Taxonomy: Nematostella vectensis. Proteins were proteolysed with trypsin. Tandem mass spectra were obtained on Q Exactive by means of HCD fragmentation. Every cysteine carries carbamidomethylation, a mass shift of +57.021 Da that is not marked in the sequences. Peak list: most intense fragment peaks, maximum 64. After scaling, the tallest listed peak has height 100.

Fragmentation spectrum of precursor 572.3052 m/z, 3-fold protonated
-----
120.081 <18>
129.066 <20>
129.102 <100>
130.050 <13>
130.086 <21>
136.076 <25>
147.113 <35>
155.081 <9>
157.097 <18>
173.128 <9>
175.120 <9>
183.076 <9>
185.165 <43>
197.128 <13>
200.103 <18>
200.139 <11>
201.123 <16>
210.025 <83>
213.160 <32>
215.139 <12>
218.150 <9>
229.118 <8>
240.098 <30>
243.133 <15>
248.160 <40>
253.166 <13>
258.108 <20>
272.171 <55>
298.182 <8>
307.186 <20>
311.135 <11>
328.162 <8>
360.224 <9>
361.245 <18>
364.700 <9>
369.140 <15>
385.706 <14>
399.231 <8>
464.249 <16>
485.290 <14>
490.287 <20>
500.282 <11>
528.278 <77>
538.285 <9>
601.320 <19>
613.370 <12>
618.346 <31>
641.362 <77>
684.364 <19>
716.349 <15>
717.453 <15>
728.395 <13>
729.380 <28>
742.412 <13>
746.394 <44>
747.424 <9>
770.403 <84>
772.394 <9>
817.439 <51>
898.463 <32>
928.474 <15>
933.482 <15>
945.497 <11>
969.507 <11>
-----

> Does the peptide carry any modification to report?
No, none.

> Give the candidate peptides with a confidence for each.
LREELEQAQQELTK (confidence 0.99)

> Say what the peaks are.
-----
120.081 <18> [unknown]
129.066 <20> [unknown]
129.102 <100> [y1-H2O]
130.050 <13> [unknown]
130.086 <21> [y1-NH3]
136.076 <25> [unknown]
147.113 <35> [y1]
155.081 <9> [unknown]
157.097 <18> [unknown]
173.128 <9> [unknown]
175.120 <9> [unknown]
183.076 <9> [unknown]
185.165 <43> [unknown]
197.128 <13> [internal LT-H2O]
200.103 <18> [internal QA]
200.139 <11> [unknown]
201.123 <16> [unknown]
210.025 <83> [unknown]
213.160 <32> [unknown]
215.139 <12> [internal LT]
218.150 <9> [unknown]
229.118 <8> [unknown]
240.098 <30> [internal EQ-H2O]
243.133 <15> [internal EL]
248.160 <40> [y2]
253.166 <13> [b2-NH3]
258.108 <20> [internal EQ]
272.171 <55> [unknown]
298.182 <8> [unknown]
307.186 <20> [unknown]
311.135 <11> [unknown]
328.162 <8> [internal QAQ]
360.224 <9> [unknown]
361.245 <18> [y3]
364.700 <9> [y6-H2O^2+]
369.140 <15> [unknown]
385.706 <14> [b6^2+]
399.231 <8> [b3]
464.249 <16> [y8-H2O^2+]
485.290 <14> [unknown]
490.287 <20> [y4]
500.282 <11> [a4]
528.278 <77> [b4]
538.285 <9> [unknown]
601.320 <19> [y5-NH3]
613.370 <12> [a5]
618.346 <31> [y5]
641.362 <77> [b5]
684.364 <19> [unknown]
716.349 <15> [unknown]
717.453 <15> [unknown]
728.395 <13> [y6-H2O]
729.380 <28> [y6-NH3]
742.412 <13> [a6]
746.394 <44> [unknown]
747.424 <9> [unknown]
770.403 <84> [b6]
772.394 <9> [unknown]
817.439 <51> [y7]
898.463 <32> [b7]
928.474 <15> [y8-NH3]
933.482 <15> [unknown]
945.497 <11> [y8]
969.507 <11> [b8]
-----

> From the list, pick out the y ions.
y1, y2, y3, y4, y5, y7 and y8.

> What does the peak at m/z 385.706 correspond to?
Ion b6^2+ is the peak at m/z 385.706: the first 6 residues (LREELE), charge 2+.